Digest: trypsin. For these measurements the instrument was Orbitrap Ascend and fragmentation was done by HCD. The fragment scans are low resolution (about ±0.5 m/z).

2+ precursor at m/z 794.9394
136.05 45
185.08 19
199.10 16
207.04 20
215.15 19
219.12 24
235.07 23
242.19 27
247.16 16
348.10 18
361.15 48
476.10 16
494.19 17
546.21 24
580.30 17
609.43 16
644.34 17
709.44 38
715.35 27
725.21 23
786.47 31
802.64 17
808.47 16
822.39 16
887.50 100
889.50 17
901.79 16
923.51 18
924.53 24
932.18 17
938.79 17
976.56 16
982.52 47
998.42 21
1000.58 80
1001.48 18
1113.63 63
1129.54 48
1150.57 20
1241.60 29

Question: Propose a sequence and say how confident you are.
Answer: YAIQLITAASLVC[Carbamidomethyl]R[Label:13C(6)15N(4)] [0.99]

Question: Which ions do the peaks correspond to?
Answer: {"185.08": "y1", "207.04": "a2", "235.07": "b2", "348.10": "b3", "476.10": "b4", "644.34": "y5", "715.35": "y6", "786.47": "y7", "887.50": "y8", "1000.58": "y9", "1001.48": "y9 M+1", "1113.63": "y10", "1241.60": "y11"}

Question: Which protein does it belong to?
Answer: RuvB-like 2 (RUVBL2, Q9Y230), residues 401 to 414.

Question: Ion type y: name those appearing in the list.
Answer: y1, y5, y6, y7, y8, y9, y10 and y11.

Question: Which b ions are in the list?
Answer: b2, b3 and b4.

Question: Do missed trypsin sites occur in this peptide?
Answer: None present.